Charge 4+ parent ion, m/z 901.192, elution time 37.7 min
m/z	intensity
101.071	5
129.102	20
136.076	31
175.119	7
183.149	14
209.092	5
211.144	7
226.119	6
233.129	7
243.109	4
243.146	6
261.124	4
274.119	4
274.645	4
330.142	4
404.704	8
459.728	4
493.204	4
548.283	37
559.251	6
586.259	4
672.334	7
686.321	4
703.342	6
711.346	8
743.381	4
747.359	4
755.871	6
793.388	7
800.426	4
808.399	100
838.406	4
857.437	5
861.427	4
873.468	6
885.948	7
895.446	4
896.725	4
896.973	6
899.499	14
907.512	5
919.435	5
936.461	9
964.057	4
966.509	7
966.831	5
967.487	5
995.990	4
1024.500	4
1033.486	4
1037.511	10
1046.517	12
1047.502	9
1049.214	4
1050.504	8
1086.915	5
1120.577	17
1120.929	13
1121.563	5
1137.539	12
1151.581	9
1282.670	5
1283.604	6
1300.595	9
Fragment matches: 175.119 y1, 226.119 y3^2+, 548.283 y4, 274.645 y4^2+, 711.346 y5, 808.399 y6, 404.704 y6^2+, 936.461 y7, 1050.504 y8, 1137.539 y9, 1300.595 y10, 755.871 y12^2+, 559.251 b4, 672.334 b5, 800.426 b6, 899.499 b7, 857.437 b14^2+, 885.948 b15^2+, 967.487 b16^2+, 995.990 b17^2+, 1046.517 b18^2+, 1151.581 b20^2+, 919.435 y7-17, 459.728 y7-18^2+, 1033.486 y8-17, 747.359 y12-17^2+, 1037.511 b18-18^2+, 274.119 a2, 183.149 internal-PI-28, 211.144 internal-PI, 233.129 internal-PY-28, 243.109 internal-NQ, 261.124 internal-PY, 330.142 internal-SNQ, 493.204 internal-YSNQ, 586.259 internal-PSSWQ, 703.342 internal-PIYSNQ, 101.071 immonium Q, 136.076 immonium Y
Best candidate: DWKEIKVPSSWQTQGYGTPIYSNQPYPFER, secure, 99%
Cleavages seen: 18 of 29
Protein match: beta-galactosidase (Amuc_0824, B2UQC2)
Location: 108-137
Measured neutral mass: 3600.739 Da
Order taken from the database: D1-E4, P8-Q14, P19-I20, F28-E29

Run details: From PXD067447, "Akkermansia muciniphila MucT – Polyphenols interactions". The sample material stems from Akkermansia muciniphila ATCC BAA-835. Conditions of this sample: strain: MucT (ATCC BAA-835); material: cells; medium: basal medium; treatment: vehicle control; time: 21 h. Proteins were subjected to digestion with trypsin. For these measurements the instrument was Orbitrap Exploris 480 and fragmentation was done by HCD.